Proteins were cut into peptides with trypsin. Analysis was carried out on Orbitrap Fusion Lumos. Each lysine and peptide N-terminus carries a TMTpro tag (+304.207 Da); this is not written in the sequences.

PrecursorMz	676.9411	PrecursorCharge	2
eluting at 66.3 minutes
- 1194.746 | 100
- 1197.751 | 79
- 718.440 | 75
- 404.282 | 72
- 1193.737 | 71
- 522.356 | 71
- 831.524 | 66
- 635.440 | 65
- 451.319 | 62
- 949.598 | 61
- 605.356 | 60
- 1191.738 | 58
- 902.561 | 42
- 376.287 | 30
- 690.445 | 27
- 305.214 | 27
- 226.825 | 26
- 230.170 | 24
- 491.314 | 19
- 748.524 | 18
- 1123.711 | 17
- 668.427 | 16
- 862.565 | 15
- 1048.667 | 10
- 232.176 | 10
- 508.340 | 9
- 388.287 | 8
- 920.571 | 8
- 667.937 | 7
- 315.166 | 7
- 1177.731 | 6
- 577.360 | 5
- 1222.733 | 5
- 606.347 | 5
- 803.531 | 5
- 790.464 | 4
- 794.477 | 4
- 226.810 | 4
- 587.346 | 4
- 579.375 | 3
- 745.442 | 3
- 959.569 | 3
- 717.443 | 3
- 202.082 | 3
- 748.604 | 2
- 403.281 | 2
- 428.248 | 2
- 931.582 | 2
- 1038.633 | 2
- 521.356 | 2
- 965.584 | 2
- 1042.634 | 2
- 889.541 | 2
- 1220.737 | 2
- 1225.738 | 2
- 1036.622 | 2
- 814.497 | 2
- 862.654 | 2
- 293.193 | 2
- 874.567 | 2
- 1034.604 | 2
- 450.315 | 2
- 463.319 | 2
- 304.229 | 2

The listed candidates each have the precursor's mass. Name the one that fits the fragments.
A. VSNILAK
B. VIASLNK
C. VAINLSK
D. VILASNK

Best fit: A
Matched b and y ions stand at 12 for A, 4 for B, 4 for C and 4 for D.

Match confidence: confident
Matched peaks: internal-SN = 202.082, whole tag = 305.214, internal-SNI = 315.166, a1+ = 376.287, b1+ = 404.282, internal-SNIL = 428.248, y1+ = 451.319, a2+ = 463.319, b2+ = 491.314, y2+ = 522.356, a3+ = 577.360, b3-H2O+ = 587.346, b3+ = 605.356, y3+ = 635.440, p-H2O++ = 667.937, p-NH3++ = 668.427, a4+ = 690.445, b4+ = 718.440, y4+ = 748.524, a5+ = 803.531, b5-NH3+ = 814.497, b5+ = 831.524, y5+ = 862.565, a6+ = 874.567, b6+ = 902.561, y6-H2O+ = 931.582, y6+ = 949.598